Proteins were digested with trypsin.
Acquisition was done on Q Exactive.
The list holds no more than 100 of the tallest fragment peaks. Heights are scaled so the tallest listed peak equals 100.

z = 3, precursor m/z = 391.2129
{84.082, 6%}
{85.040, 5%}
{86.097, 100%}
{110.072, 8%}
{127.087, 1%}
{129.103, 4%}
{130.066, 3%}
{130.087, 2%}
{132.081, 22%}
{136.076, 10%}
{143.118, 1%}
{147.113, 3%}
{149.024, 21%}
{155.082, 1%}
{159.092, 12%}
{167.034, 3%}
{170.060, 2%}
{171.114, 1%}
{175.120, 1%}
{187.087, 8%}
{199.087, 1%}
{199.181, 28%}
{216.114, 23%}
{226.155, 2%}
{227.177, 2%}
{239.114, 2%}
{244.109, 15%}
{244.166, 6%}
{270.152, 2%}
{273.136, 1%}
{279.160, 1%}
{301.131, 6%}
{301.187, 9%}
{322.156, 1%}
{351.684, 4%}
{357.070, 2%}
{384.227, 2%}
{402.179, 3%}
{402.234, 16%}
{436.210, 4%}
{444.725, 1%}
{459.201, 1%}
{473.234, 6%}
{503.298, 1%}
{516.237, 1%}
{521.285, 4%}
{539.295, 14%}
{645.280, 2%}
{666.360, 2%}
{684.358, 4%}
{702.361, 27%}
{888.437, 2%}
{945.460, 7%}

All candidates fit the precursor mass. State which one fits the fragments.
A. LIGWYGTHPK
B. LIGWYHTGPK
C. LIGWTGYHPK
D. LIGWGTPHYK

B, which is LIGWYHTGPK. Match counts for b and y ions: 11 for A, 13 for B, 9 for C and 8 for D.

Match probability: 99%
Interpreted peaks:
  147.113 y1
  244.166 y2
  301.187 y3
  402.234 y4
  539.295 y5
  270.152 y5 2+
  702.361 y6
  351.684 y6 2+
  888.437 y7
  444.725 y7 2+
  945.460 y8
  473.234 y8 2+
  227.177 b2
  129.103 y1-H2O
  130.087 y1-NH3
  226.155 y2-H2O
  384.227 y4-H2O
  521.285 y5-H2O
  436.210 y7-NH3 2+
  199.181 a2
  127.087 GP-CO internal
  143.118 IG-CO internal
  155.082 GP internal
  171.114 IG internal
  216.114 GW-CO internal
  239.114 HT internal
  244.109 GW internal
  273.136 YH-CO internal
  301.131 YH internal
  402.179 YHT internal
  459.201 YHTG internal
  84.082 immonium K-NH3
  86.097 immonium L/I
  110.072 immonium H
  136.076 immonium Y
  159.092 immonium W